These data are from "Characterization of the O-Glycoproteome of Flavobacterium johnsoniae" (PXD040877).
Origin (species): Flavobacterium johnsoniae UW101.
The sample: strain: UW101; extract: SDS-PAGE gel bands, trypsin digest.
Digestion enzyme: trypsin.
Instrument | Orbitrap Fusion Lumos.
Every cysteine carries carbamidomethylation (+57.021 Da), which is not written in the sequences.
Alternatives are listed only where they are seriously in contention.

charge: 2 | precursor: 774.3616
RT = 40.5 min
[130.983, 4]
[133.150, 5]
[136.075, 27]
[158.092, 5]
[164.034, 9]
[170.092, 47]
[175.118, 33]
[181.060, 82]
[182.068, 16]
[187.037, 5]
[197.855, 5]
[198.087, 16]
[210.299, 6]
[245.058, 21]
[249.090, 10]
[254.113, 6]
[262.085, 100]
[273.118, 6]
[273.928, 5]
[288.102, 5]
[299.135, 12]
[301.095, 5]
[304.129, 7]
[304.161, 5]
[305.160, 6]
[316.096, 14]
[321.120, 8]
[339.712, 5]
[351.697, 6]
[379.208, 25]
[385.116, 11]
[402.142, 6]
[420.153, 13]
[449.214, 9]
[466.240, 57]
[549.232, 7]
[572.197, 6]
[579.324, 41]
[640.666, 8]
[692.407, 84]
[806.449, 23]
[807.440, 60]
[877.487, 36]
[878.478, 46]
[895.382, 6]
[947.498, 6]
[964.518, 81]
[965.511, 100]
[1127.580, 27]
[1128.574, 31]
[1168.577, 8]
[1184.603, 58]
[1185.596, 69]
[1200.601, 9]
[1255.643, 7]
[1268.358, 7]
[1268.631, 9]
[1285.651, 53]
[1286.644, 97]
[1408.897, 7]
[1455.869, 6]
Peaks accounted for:
175.118,y1
379.208,y3
466.240,y4
579.324,y5
692.407,y6
807.440,y7
878.478,y8
965.511,y9
1128.574,y10
1185.596,y11
1286.644,y12
262.085,b2
420.153,b4
158.092,y1-NH3
305.160,y2-NH3
449.214,y4-NH3
947.498,y9-H2O
1168.577,y11-NH3
1268.631,y12-H2O
198.087,b2-CH4SO
245.058,b2-NH3
299.135,b3-CH4SO
402.142,b4-H2O
249.090,internal-M(ox)T
136.075,imm. Y
Putative peptide: NM(ox)TGYSAN(deam)LISGFR - weak or NM(ox)TGYSANLISGFR selected as M+1 - very weak
The 1 Da shift has two readings: isotope or deamidation.
Protein match: SusC-like TonB-dependent receptor (Fjoh_0403, A5FMY7)
Protein positions: 430-443
Neutral mass: 1546.709 Da